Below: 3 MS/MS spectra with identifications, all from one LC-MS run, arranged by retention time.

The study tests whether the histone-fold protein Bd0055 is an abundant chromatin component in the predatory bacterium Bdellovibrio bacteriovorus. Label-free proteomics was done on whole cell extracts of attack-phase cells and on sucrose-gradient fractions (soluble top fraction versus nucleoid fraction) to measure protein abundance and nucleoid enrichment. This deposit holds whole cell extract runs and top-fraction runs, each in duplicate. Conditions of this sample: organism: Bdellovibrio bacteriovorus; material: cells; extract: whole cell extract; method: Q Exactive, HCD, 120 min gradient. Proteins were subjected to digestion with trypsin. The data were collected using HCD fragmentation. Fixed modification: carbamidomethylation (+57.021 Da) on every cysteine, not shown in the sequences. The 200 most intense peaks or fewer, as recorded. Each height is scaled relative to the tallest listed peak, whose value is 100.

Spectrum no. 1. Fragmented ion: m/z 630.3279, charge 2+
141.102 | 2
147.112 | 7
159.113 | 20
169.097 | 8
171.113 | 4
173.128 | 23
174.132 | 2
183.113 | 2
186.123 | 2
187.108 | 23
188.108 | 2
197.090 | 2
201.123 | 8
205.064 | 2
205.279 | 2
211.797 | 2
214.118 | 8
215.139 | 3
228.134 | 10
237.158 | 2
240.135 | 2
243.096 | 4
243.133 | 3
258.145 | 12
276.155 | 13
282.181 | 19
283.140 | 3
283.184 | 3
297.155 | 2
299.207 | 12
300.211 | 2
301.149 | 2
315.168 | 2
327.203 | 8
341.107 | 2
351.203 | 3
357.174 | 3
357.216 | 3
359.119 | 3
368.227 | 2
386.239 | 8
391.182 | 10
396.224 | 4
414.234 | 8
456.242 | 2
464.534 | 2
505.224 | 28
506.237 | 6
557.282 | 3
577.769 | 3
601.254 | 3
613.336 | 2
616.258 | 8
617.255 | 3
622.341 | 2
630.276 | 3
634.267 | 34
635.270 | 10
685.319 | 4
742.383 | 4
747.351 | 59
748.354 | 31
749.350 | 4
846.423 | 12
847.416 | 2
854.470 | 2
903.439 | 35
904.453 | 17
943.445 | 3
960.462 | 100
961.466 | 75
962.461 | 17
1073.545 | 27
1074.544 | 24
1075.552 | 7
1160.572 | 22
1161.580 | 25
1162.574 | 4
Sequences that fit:
1) VSLGGVLENDEK [99%]
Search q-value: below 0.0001
Fragment annotation:
- 147.11: y1
- 276.16: y2
- 391.18: y3
- 505.22: y4
- 634.27: y5
- 747.35: y6
- 846.42: y7
- 903.44: y8
- 960.46: y9
- 1073.55: y10
- 1160.57: y11
- 187.11: b2
- 357.22: b4
- 414.23: b5
- 258.15: y2-H2O
- 616.26: y5-H2O
- 169.10: b2-H2O
- 282.18: b3-H2O
- 396.22: b5-H2O
- 159.11: a2
- 386.24: a5
- 171.11: int. LG
- 173.13: int. SL-CO
- 183.11: int. SL-H2O
- 201.12: int. SL
- 214.12: int. GGV
- 215.14: int. LE-CO
- 228.13: int. LGG
- 243.13: int. LE
- 315.17: int. SLGG
- 327.20: int. LGGV
- 341.11: int. END-H2O
- 357.17: int. LEN
- 359.12: int. END
- 456.24: int. VLEN
- 174.13: int. SL-CO M+1
- 283.18: b3-H2O M+1
- 635.27: y5 M+1
- 748.35: y6 M+1
- 961.47: y9 M+1
- 962.46: y9 M+2
- 1074.54: y10 M+1
- 1075.55: y10 M+2
- 1161.58: y11 M+1
- 1162.57: y11 M+2

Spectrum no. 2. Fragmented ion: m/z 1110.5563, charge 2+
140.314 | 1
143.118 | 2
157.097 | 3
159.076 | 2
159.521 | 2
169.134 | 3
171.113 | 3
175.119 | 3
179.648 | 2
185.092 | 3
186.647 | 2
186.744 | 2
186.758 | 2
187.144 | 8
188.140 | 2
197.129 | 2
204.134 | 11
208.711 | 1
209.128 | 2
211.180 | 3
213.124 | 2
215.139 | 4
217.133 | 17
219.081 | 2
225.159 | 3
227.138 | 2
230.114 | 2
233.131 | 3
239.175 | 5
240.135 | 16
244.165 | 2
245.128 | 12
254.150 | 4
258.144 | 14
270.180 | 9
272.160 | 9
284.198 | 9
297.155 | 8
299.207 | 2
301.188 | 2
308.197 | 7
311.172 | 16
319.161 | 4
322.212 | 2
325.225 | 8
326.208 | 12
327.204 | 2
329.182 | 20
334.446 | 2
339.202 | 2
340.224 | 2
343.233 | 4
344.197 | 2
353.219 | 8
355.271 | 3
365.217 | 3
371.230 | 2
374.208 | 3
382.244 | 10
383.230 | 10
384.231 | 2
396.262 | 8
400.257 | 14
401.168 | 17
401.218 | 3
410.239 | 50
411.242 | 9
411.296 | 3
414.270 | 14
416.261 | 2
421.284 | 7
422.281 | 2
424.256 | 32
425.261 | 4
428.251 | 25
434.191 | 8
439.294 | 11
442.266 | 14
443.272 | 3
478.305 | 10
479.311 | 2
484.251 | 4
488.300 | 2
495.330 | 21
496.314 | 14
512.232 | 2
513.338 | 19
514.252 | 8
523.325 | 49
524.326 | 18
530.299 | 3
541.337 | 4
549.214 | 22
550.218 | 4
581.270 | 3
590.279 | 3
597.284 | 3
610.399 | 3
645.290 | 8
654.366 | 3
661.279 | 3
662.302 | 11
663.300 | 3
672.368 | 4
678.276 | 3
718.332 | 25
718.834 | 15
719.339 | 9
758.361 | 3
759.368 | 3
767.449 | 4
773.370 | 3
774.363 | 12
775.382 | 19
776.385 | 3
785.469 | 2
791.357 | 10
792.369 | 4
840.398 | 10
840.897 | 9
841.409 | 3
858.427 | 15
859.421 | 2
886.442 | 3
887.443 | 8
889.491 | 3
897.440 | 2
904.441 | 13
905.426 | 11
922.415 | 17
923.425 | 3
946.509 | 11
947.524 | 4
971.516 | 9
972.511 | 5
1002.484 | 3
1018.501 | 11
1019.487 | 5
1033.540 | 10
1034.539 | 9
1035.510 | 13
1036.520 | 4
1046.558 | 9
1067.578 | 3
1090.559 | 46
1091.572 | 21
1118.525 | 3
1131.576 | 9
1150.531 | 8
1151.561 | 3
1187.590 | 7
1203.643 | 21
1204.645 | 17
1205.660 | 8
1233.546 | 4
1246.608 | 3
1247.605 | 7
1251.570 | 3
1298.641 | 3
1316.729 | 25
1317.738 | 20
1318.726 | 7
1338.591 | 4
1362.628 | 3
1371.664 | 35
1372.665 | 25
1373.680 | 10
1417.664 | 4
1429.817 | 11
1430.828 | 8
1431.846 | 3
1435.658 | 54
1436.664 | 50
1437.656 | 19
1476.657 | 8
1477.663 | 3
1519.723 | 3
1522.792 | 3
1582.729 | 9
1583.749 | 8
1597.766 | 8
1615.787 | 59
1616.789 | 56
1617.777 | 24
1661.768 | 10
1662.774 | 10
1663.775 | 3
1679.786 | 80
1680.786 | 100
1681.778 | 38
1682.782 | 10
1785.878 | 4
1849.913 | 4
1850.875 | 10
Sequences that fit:
1) VGTIGLPFPSTDIM(ox)LIDDDGK [99%]
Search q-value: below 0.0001
Fragment annotation:
- 204.13: y2
- 319.16: y3
- 434.19: y4
- 549.21: y5
- 662.30: y6
- 775.38: y7
- 922.42: y8
- 1035.51: y9
- 1150.53: y10
- 1251.57: y11
- 1338.59: y12
- 1435.66: y13
- 718.33: y13++
- 1582.73: y14
- 1679.79: y15
- 840.40: y15++
- 1849.91: y17
- 157.10: b2
- 258.14: b3
- 371.23: b4
- 428.25: b5
- 541.34: b6
- 758.36: y7-NH3
- 1233.55: y11-H2O
- 1371.66: y13-CH4SO
- 1417.66: y13-H2O
- 1615.79: y15-CH4SO
- 1661.77: y15-H2O
- 1785.88: y17-CH4SO
- 240.14: b3-H2O
- 353.22: b4-H2O
- 410.24: b5-H2O
- 523.33: b6-H2O
- 767.45: b8-H2O
- 343.23: a4
- 400.26: a5
- 513.34: a6
- 254.15: int. GTI-H2O
- 272.16: int. GTI
- 284.20: int. IGL
- 329.18: int. GTIG
- 374.21: int. IM(ox)L
- 401.17: int. PSTD
- 514.25: int. PSTDI
- 645.29: int. PFPSTD
- 411.24: b5-H2O M+1
- 524.33: b6-H2O M+1
- 550.22: y5 M+1
- 663.30: y6 M+1
- 718.83: y13++ M+1
- 719.34: y13++ M+2
- 759.37: y7-NH3 M+1
- 776.39: y7 M+1
- 840.90: y15++ M+1
- 923.43: y8 M+1
- 1036.52: y9 M+1
- 1372.67: y13-CH4SO M+1
- 1373.68: y13-CH4SO M+2
- 1436.66: y13 M+1
- 1437.66: y13 M+2
- 1616.79: y15-CH4SO M+1
- 1662.77: y15-H2O M+1
- 1663.78: y15-H2O M+2
- 1680.79: y15 M+1
- 1681.78: y15 M+2
- 1682.78: y15 M+3

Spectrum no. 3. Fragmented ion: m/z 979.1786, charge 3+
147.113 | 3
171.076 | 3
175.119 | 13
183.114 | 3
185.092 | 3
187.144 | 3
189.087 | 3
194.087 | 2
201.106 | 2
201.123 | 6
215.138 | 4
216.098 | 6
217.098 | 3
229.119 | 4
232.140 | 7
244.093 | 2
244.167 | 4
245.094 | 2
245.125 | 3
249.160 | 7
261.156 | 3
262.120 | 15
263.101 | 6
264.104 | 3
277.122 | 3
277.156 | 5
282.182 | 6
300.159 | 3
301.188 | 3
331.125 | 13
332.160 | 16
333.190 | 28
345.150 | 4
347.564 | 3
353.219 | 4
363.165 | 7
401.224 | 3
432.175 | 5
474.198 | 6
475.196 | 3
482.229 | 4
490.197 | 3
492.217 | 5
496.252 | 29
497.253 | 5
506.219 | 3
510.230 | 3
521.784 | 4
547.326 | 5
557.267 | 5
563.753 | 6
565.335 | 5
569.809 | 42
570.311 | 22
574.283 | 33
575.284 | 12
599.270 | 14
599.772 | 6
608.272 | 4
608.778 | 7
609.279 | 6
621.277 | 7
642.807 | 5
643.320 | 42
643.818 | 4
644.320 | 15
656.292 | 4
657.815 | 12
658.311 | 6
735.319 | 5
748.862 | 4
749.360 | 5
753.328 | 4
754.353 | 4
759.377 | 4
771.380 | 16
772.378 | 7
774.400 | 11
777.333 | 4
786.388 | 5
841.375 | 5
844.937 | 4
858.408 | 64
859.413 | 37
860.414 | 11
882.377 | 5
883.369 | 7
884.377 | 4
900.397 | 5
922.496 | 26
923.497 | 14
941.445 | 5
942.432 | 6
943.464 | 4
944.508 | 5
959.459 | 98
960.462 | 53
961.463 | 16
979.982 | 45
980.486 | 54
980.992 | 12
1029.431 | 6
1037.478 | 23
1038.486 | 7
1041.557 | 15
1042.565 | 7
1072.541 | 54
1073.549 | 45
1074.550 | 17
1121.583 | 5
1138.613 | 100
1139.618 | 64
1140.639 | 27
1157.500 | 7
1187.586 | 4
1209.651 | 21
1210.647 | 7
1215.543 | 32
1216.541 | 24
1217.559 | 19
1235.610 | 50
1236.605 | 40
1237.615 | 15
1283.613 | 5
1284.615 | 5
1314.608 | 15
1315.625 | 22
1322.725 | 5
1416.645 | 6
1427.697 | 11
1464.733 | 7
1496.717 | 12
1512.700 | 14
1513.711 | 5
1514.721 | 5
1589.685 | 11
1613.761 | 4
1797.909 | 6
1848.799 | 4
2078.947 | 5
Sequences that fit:
1) DFLPHFNEGSAVISVIAPPGISLPESNK [90%]
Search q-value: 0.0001
Fragment annotation:
- 147.11: y1
- 261.16: y2
- 574.28: y5
- 774.40: y7
- 944.51: y9
- 1041.56: y10
- 1138.61: y11
- 569.81: y11++
- 1209.65: y12
- 1322.73: y13
- 263.10: b2
- 1215.54: b11
- 608.27: b11++
- 1314.61: b12
- 657.82: b12++
- 1427.70: b13
- 1514.72: b14
- 1797.91: b17
- 1121.58: y11-NH3
- 245.09: b2-H2O
- 492.22: b8-NH3++
- 563.75: b10-H2O++
- 599.27: b11-H2O++
- 1496.72: b14-H2O
- 748.86: b14-H2O++
- 749.36: b14-NH3++
- 216.10: int. GSA
- 282.18: int. IAP
- 331.13: int. ESN
- 565.34: int. PPGISL
- 570.31: y11++ M+1
- 575.28: y5 M+1
- 599.77: b11-H2O++ M+1
- 658.31: b12++ M+1
- 1042.57: y10 M+1
- 1139.62: y11 M+1
- 1210.65: y12 M+1
- 1216.54: b11 M+1
Probably co-isolated: FNTEFGGFEGATSGADLYLTSQFYTGR (3+), giving y1 175.12, y2 232.14, b2 262.12, y3 333.19, b3 363.17, y4 496.25, y5 643.32, y6 771.38, y7 858.41, y8 959.46, b9 1029.43, y9 1072.54, y10 1235.61, b20 2078.95